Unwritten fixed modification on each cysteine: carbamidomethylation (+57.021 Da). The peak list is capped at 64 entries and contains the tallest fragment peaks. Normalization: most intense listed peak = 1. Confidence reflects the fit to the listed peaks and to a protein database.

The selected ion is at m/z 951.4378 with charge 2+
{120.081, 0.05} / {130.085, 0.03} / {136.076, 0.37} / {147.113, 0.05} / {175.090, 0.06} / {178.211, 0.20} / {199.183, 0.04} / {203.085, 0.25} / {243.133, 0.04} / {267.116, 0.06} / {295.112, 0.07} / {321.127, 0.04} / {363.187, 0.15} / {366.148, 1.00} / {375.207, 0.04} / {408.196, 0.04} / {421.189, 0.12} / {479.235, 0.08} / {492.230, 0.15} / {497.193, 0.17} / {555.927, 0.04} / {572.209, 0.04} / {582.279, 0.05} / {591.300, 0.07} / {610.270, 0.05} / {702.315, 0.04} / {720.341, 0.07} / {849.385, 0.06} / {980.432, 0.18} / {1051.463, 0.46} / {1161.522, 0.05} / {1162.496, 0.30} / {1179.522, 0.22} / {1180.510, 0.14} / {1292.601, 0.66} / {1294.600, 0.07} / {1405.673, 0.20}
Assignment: MAYMIIQAMEEVESEK
Probability: 0.99
Not ruled out: none
Modifications: none
Monoisotopic mass: 1900.8621 Da
Intensity explained: 85%
Bonds covered: 13 of 15
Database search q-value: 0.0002
Protein: COMM domain-containing protein 4 isoform X1 (LOC113499248, A0A7E5W4B3)
Explained peaks:
130.085 → y1-NH3
136.076 → imm. Y
147.113 → y1
175.090 → a2
203.085 → b2
267.116 → int YM-CO
295.112 → int YM
363.187 → y3
366.148 → b3
408.196 → int YMI
479.235 → int AYMI
492.230 → y4
497.193 → b4
582.279 → a5
591.300 → y5
610.270 → b5
720.341 → y6
849.385 → y7
980.432 → y8
1051.463 → y9
1161.522 → y10-H2O
1162.496 → y10-NH3
1179.522 → y10
1292.601 → y11
1405.673 → y12

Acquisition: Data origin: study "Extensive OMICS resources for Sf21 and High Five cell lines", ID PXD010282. Species listed for the study: Spodoptera frugiperda and Trichoplusia ni. Recorded for this sample: strain: High Five; material: cells; extract: tryptic peptides, high pH reversed-phase prefractionated; method: MaxQuant Andromeda peak list, HCD FTMS. Proteins were proteolysed with trypsin. Fragment peaks have been charge-reduced to 1+ wherever their charge could be determined.